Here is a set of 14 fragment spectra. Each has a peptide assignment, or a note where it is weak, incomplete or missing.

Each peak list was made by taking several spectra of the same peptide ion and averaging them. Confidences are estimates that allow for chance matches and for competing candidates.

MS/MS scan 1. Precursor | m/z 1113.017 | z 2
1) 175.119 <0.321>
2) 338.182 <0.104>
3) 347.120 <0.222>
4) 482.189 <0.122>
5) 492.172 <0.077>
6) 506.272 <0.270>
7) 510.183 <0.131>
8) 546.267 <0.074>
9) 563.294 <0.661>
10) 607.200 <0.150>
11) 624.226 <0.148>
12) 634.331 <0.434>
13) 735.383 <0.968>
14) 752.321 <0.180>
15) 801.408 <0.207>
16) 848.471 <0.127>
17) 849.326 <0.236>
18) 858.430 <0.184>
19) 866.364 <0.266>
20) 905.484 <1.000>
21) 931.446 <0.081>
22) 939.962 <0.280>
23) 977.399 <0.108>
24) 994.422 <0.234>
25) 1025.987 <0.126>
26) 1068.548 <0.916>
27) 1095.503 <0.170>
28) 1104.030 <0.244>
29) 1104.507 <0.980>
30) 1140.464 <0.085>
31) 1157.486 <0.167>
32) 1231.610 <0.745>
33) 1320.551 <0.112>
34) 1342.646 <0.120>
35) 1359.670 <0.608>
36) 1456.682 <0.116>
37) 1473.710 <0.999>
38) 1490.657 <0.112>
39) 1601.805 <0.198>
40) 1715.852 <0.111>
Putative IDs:
* SSGDYNKNQYYGITAGPAYR: 99%
Formula: C98H141N27O33
Annotation: 175.12 = y1+; 338.18 = y2+; 506.27 = y4+; 563.29 = y5+; 634.33 = y6+; 735.38 = y7+; 848.47 = y8+; 905.48 = y9+; 1068.55 = y10+; 1231.61 = y11+; 1359.67 = y12+; 1473.71 = y13+; 1601.81 = y14+; 801.41 = y14++; 1715.85 = y15+; 858.43 = y15++; 939.96 = y16++; 347.12 = b4+; 510.18 = b5+; 624.23 = b6+; 752.32 = b7+; 866.36 = b8+; 994.42 = b9+; 1157.49 = b10+; 1320.55 = b11+; 1490.66 = b13+; 546.27 = y5-NH3+; 1342.65 = y12-NH3+; 1456.68 = y13-NH3+; 931.45 = y16-NH3++; 492.17 = b5-H2O+; 607.20 = b6-NH3+; 977.40 = b9-NH3+; 1140.46 = b10-NH3+; 482.19 = a5+; 1104.51 = precursor-NH3++

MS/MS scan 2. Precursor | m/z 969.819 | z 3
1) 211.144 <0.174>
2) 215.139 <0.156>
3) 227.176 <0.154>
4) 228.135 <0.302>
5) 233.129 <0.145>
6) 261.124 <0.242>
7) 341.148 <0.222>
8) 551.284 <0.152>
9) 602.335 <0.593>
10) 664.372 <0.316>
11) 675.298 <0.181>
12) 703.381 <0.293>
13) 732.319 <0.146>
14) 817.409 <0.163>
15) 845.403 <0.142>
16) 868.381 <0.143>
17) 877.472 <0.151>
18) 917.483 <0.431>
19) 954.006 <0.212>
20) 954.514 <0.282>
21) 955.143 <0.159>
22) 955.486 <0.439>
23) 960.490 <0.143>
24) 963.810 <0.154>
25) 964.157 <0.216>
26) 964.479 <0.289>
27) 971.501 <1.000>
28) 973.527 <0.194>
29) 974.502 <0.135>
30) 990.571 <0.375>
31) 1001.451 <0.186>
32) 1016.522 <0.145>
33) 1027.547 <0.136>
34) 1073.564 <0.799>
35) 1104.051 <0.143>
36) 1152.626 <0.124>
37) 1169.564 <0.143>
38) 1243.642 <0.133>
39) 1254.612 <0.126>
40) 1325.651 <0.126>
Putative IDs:
* TRWQEGNEEREMTSPLSLVISAFAR: 60%
Annotation: 551.28 = y5+; 664.37 = y6+; 954.01 = y17++; 1104.05 = y20++; 1325.65 = y23++; 1001.45 = b8+; 963.81 = precursor-H2O+++; 964.16 = precursor-NH3+++; 954.51 = y17++ isotope; 964.48 = precursor-NH3+++ isotope

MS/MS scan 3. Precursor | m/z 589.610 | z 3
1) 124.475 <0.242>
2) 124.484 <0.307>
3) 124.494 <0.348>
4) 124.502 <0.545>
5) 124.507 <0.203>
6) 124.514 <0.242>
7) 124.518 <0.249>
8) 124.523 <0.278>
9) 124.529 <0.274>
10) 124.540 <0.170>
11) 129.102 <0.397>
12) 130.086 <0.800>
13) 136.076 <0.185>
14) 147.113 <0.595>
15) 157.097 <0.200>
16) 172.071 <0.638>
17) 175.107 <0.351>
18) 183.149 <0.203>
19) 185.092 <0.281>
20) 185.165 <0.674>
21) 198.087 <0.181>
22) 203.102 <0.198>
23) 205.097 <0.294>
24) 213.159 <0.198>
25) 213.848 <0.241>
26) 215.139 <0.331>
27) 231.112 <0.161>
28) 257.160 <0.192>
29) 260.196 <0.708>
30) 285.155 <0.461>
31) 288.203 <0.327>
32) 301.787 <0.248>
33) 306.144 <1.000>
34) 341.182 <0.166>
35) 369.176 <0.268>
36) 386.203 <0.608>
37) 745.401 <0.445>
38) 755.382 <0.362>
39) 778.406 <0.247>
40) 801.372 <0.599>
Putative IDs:
* TTQFAGDMHAQFGDIK: 90%
Formula: C77H115N21O25S
Annotation: 147.11 = y1+; 260.20 = y2+; 778.41 = y7+; 203.10 = b2+; 129.10 = y1-H2O+; 130.09 = y1-NH3+; 185.09 = b2-H2O+; 175.11 = a2+

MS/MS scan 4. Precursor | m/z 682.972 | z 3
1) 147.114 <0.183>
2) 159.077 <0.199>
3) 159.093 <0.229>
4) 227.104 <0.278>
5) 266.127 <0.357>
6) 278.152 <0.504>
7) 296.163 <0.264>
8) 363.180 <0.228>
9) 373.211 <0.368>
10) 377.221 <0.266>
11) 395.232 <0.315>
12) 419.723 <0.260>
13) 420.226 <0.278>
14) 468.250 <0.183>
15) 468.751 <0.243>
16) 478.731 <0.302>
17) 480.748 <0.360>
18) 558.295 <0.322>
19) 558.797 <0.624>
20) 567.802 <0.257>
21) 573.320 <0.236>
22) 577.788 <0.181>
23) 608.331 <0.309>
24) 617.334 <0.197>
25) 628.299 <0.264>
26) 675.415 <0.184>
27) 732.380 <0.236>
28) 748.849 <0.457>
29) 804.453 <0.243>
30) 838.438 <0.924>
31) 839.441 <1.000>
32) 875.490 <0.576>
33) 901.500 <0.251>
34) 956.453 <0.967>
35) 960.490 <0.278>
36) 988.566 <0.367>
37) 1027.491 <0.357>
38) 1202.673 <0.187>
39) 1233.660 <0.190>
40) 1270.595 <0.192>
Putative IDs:
* TGMGGFPEGWAPGEHYPEK: 90%
Formula: C93H127N23O28S
Annotation: 147.11 = y1+; 373.21 = y3+; 956.45 = y8+; 478.73 = y8++; 1027.49 = y9+; 1270.60 = y11+; 748.85 = y13++; 159.08 = b2+; 159.09 = imm W

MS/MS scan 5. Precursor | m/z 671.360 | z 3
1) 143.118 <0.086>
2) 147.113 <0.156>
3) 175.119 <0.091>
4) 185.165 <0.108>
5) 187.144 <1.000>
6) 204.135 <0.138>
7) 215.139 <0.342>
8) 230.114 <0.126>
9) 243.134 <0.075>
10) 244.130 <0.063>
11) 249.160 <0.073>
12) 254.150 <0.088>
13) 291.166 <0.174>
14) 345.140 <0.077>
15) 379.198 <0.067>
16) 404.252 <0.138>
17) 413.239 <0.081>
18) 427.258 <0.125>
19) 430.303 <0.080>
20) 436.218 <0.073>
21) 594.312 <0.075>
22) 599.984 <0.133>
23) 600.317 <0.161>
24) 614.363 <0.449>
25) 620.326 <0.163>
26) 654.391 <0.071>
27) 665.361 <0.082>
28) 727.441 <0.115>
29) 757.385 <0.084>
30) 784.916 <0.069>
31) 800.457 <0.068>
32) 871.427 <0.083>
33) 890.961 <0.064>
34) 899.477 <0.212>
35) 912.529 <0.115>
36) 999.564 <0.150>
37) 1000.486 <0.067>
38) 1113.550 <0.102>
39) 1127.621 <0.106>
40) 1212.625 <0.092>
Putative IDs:
* TLTQDKIVLENHTDISGK: 99%
Formula: C86H146N24O31
Annotation: 147.11 = y1+; 204.14 = y2+; 291.17 = y3+; 404.25 = y4+; 620.33 = y6+; 757.39 = y7+; 379.20 = y7++; 871.43 = y8+; 436.22 = y8++; 1113.55 = y10+; 1212.63 = y11+; 784.92 = y14++; 899.48 = y16++; 599.98 = y16+++; 215.14 = b2+; 800.46 = b7+; 890.96 = y16-NH3++; 187.14 = a2+; 665.36 = precursor-H2O+++; 230.11 = internal-TQ; 243.13 = internal-LE; 244.13 = internal-DK; 345.14 = internal-TQD; 600.32 = y16+++ isotope

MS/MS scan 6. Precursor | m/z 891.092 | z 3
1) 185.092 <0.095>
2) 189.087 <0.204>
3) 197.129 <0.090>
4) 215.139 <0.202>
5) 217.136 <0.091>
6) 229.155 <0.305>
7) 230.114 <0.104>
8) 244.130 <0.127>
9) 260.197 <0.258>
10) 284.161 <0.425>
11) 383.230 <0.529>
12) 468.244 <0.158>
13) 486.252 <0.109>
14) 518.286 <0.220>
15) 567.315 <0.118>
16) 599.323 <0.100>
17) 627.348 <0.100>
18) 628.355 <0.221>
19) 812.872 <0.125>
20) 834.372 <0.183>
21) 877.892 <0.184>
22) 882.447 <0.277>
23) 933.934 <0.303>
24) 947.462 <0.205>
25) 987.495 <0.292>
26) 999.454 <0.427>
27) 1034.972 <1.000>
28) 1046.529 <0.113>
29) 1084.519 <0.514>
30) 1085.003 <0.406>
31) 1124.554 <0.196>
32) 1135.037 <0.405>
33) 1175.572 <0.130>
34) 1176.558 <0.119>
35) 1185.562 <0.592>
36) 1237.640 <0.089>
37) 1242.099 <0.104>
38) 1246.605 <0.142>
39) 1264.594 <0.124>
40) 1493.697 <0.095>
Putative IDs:
* TSITTVAMLEMTQAGREMSDEELK: 99%
Formula: C109H187N29O42S3
Annotation: 260.20 = y2+; 518.29 = y4+; 1264.59 = y11+; 1493.70 = y13+; 812.87 = y14++; 933.93 = y16++; 999.45 = y17++; 1034.97 = y18++; 1084.52 = y19++; 1135.04 = y20++; 1185.56 = y21++; 1242.10 = y22++; 189.09 = b2+; 284.16 = b3-H2O+; 486.25 = b5-H2O+; 197.13 = internal-IT-H2O; 215.14 = internal-IT; 230.11 = internal-TQ; 1085.00 = y19++ isotope

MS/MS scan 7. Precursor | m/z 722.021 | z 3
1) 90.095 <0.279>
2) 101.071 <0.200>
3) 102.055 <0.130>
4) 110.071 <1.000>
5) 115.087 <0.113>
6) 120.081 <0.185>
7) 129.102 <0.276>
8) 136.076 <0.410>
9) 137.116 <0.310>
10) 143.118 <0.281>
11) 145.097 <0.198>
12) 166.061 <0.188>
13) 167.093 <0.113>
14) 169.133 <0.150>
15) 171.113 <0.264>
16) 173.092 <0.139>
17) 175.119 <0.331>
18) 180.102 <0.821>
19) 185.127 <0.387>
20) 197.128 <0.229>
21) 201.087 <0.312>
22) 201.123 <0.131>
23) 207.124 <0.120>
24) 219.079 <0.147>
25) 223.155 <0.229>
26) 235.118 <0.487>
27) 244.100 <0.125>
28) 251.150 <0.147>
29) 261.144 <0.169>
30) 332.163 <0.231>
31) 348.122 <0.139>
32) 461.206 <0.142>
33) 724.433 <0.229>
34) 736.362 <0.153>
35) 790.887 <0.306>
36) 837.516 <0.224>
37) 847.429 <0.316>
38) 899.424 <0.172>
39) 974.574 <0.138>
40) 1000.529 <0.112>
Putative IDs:
* TAPHIM(ox)VVERDYPATYER: 60%
Annotation: 175.12 = y1+; 736.36 = y6+; 899.42 = y7+; 173.09 = b2+; 847.43 = b8-H2O+; 145.10 = a2+; 332.16 = internal-YPA; 102.06 = imm E; 110.07 = imm H; 136.08 = imm Y

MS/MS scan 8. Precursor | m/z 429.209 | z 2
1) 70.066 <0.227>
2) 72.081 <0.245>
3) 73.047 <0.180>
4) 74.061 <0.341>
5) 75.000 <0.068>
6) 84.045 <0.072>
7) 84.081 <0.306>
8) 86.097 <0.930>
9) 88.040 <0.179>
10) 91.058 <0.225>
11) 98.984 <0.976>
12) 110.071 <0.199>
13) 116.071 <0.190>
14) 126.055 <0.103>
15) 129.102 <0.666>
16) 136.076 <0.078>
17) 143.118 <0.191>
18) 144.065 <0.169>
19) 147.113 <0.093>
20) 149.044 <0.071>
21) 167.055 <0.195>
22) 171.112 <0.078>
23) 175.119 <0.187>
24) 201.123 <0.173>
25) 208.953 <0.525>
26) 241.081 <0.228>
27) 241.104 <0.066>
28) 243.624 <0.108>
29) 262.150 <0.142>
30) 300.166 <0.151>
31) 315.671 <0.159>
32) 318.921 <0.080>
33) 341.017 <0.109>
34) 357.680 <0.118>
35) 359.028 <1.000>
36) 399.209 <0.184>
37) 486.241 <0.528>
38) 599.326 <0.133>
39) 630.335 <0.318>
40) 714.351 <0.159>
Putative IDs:
* (ac)-TDLSHSR: 99%
Formula: C34H56N12O14
Annotation: 175.12 = y1+; 262.15 = y2+; 399.21 = y3+; 486.24 = y4+; 243.62 = y4++; 599.33 = y5+; 300.17 = y5++; 714.35 = y6+; 357.68 = y6++; 144.07 = b1+; 241.08 = b2-H2O+; 116.07 = a1+; 74.06 = imm T; 86.10 = imm L/I; 88.04 = imm D; 110.07 = imm H

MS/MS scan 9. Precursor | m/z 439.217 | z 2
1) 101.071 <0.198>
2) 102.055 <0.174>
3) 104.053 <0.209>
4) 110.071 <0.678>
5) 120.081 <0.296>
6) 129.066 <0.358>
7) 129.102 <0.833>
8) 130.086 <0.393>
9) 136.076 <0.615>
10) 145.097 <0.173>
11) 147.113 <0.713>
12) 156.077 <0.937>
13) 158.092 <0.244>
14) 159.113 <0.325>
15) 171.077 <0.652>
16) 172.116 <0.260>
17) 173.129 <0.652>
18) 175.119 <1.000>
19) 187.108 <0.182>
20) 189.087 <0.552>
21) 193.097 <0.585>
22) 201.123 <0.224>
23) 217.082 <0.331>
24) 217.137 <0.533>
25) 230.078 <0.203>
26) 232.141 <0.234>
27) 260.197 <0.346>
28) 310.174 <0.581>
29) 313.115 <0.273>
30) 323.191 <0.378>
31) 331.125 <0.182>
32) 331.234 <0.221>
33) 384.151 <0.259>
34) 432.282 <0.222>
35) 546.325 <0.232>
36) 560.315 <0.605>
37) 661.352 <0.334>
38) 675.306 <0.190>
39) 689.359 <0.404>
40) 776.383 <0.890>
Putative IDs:
* TDN(deam)NTALK: 85%
* TDNN(deam)TALK: 15%
Formula: C35H60N10O16
Annotation for the first candidate: 147.11 = y1+; 260.20 = y2+; 331.23 = y3+; 432.28 = y4+; 546.33 = y5+; 661.35 = y6+; 776.38 = y7+; 217.08 = b2+; 129.10 = y1-H2O+; 130.09 = y1-NH3+; 189.09 = a2+; 313.12 = internal-N(deam)NT-H2O; 331.13 = internal-N(deam)NT

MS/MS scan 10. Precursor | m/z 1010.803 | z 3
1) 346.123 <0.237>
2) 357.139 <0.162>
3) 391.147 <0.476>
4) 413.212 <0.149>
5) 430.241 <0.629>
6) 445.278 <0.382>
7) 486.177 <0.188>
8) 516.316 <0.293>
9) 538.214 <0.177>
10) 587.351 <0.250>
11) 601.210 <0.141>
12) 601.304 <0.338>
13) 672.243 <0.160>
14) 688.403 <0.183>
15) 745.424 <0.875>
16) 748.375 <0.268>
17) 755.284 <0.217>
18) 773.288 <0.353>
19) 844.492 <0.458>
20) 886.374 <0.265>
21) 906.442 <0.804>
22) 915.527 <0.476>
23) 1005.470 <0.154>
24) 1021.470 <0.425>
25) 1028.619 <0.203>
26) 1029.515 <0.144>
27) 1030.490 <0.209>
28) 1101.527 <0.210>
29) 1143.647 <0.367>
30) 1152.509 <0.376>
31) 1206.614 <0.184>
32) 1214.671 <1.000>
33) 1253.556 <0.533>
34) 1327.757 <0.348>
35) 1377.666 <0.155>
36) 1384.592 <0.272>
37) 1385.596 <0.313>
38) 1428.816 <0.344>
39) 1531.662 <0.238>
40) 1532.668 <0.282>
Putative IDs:
* TPVDPRVAEKMM(ox)QFMTMDGTFGNPASR: 60%
* TPVDPRVAEKM(ox)MQFMTMDGTFGNPASR: 25%
Annotation for the first candidate: 430.24 = y4+; 601.30 = y6+; 748.38 = y7+; 906.44 = y9+; 1021.47 = y10+; 1152.51 = y11+; 1253.56 = y12+; 1384.59 = y13+; 1531.66 = y14+; 1005.47 = b17++; 1385.60 = y13+ isotope; 1532.67 = y14+ isotope

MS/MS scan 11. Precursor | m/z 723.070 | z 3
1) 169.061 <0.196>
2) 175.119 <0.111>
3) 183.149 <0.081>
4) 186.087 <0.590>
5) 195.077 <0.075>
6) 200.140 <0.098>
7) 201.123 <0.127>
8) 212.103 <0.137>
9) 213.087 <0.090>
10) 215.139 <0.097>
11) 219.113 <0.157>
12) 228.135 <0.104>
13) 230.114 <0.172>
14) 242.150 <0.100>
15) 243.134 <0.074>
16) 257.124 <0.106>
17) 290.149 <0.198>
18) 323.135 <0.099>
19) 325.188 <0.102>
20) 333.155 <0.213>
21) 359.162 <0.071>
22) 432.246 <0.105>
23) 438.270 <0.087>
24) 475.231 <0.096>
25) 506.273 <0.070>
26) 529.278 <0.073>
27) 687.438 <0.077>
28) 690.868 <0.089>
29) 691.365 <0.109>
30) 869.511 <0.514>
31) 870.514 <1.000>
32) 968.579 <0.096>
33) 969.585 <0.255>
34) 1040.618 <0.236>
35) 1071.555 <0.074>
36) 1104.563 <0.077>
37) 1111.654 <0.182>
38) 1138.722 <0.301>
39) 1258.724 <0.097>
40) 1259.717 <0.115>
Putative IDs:
* (ac)-STQEATLQQPLLQAIDLKK: 60%
Annotation: 687.44 = y6+; 1138.72 = y10+; 359.16 = b3+; 213.09 = b2-H2O+

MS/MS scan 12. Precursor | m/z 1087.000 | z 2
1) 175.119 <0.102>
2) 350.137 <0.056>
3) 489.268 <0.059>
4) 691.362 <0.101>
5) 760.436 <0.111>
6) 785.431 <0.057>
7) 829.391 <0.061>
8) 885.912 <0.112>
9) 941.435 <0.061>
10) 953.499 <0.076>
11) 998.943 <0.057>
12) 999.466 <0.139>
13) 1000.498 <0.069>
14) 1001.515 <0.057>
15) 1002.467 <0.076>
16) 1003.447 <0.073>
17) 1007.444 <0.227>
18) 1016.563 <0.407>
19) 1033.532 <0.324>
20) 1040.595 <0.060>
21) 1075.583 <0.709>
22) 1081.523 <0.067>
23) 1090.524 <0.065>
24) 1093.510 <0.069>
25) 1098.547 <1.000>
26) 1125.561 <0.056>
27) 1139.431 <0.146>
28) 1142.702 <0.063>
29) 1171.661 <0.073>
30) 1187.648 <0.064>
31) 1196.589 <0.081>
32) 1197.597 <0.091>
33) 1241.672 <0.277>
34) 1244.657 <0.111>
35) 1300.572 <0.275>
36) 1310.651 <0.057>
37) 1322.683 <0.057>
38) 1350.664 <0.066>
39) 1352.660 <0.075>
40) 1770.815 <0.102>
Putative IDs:
* TETAPFSEANGDYVGGTESIK: 90%
Formula: C93H141N23O37
Annotation: 691.36 = y7+; 953.50 = y9+; 1125.56 = y11+; 1310.65 = y13+; 1770.82 = y17+; 885.91 = y17++

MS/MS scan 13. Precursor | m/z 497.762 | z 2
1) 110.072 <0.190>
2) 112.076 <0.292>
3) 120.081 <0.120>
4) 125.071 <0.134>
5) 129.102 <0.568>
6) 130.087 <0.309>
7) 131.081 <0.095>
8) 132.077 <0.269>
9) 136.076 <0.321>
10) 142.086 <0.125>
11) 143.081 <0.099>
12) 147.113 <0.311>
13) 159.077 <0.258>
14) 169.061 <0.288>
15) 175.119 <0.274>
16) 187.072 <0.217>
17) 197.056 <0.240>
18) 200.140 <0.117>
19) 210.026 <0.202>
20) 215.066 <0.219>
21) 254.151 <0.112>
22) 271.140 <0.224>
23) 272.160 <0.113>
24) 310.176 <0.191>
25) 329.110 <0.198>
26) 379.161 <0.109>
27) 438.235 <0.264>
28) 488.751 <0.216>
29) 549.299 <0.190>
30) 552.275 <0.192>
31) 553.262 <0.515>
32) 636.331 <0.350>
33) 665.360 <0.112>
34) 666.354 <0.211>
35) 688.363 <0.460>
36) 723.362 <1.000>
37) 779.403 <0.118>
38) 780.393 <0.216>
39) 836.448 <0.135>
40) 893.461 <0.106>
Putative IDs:
* TGLSSSTVSR: 99%
Formula: C39H71N13O17
Annotation: 175.12 = y1+; 549.30 = y5+; 636.33 = y6+; 723.36 = y7+; 836.45 = y8+; 893.46 = y9+; 159.08 = b2+; 272.16 = b3+; 438.24 = y9-H2O++; 254.15 = b3-H2O+; 131.08 = a2+

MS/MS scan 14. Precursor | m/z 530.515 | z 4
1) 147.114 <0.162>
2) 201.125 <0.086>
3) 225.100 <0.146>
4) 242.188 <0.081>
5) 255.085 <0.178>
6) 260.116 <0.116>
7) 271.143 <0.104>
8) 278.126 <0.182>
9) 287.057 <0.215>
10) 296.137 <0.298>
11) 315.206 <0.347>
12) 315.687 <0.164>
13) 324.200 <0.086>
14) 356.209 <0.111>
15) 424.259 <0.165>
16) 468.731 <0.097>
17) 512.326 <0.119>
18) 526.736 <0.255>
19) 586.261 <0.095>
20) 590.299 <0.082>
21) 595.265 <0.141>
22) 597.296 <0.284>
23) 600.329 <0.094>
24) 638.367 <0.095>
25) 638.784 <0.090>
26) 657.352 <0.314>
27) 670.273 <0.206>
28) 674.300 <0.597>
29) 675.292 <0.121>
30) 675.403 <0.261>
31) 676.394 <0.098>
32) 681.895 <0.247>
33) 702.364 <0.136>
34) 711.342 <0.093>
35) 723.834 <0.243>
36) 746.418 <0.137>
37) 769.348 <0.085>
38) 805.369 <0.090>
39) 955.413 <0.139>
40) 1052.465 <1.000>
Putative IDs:
* TPDGRRAGAPFGPGANPMHGR: 60%
Annotation: 597.30 = y5+; 711.34 = y6+; 468.73 = y9++; 271.14 = b8+++

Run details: The sample was sourced from Escherichia coli. Fragmented by HCD.